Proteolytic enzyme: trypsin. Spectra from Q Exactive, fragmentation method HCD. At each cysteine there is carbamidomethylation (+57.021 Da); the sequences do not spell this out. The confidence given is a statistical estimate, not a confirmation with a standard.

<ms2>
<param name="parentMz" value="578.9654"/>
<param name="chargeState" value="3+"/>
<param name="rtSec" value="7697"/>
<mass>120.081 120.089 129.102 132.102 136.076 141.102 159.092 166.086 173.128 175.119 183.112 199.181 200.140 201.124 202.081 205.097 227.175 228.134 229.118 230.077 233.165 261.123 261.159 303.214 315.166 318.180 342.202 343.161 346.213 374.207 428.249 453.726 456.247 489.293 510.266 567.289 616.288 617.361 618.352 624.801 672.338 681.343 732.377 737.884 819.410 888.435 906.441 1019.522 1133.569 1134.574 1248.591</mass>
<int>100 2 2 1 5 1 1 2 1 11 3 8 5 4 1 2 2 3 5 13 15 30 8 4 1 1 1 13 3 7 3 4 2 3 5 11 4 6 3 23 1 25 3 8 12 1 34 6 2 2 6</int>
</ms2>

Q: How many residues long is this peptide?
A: It contains 14 residues.

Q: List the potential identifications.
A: [+42.0106]-AFLIDNLSSDQWKR (confident)

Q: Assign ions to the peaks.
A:
120.081: F immonium
906.441: y(7)+
261.123: b(2)+
681.343: y(11)++
624.801: y(10)++
233.165: int(FL-CO)
343.161: int(IDN)
230.077: int(DN)
819.410: y(6)+
567.289: y(9)++
175.119: y(1)+
199.181: int(LI-CO)
261.159: int(FL)
737.884: y(12)++
374.207: b(3)+
1248.591: y(10)+
1019.522: y(8)+
510.266: y(8)++
229.118: int(ID)
200.140: int(NL-CO)
453.726: y(7)++
201.124: int(LS)
303.214: y(2)+
616.288: y(10)-NH3++
346.213: a(3)+
228.134: int(NL)
732.377: y(5)+
183.112: int(LS-H2O)
489.293: y(3)+
1134.574: y(9)+ iso1
456.247: int(LIDN)
227.175: int(LI)
1133.569: y(9)+
315.166: int(NLS)
173.128: int(LS-CO)
159.092: W immonium
888.435: y(7)-H2O+
672.338: y(11)-H2O++
202.081: int(DN-CO)
342.202: int(LID)

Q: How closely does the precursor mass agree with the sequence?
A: Taking 578.9652 as the calculated m/z, the error equals +0.4 ppm.

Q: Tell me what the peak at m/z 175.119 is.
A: At m/z 175.119: y(1)+, corresponding to the last residue (R), charge 1+.

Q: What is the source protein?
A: Uncharacterized protein (NEMVEDRAFT_v1g243872, A7SA07), residues 2 to 15.